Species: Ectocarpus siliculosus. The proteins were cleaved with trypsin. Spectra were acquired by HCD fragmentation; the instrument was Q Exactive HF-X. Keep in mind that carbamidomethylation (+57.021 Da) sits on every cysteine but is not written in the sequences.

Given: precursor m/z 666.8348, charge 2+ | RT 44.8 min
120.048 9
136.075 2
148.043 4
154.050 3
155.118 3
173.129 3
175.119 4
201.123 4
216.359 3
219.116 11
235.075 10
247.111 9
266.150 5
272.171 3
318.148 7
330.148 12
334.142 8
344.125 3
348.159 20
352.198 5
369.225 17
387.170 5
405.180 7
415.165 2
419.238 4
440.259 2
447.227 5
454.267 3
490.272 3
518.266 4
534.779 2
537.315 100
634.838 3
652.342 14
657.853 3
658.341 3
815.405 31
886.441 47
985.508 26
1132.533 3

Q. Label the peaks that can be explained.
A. 175.119 y1; 272.171 y2; 369.225 y3; 440.259 y4; 537.315 y5; 652.342 y6; 815.405 y7; 886.441 y8; 985.508 y9; 201.123 b2; 348.159 b3; 447.227 b4; 518.266 b5; 352.198 y3-NH3; 330.148 b3-H2O; 454.267 b5-CH4SO; 173.129 a2; 490.272 a5; 634.838 precursor-CH4SO++; 219.116 int. M(ox)V-CO; 235.075 int. SM(ox); 247.111 int. M(ox)V; 266.150 int. PAP; 318.148 int. M(ox)VA; 334.142 int. SM(ox)V; 405.180 int. SM(ox)VA; 136.075 imm. Y

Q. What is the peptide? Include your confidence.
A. LSM(ox)VAYDPAPPR
Posterior probability: 0.99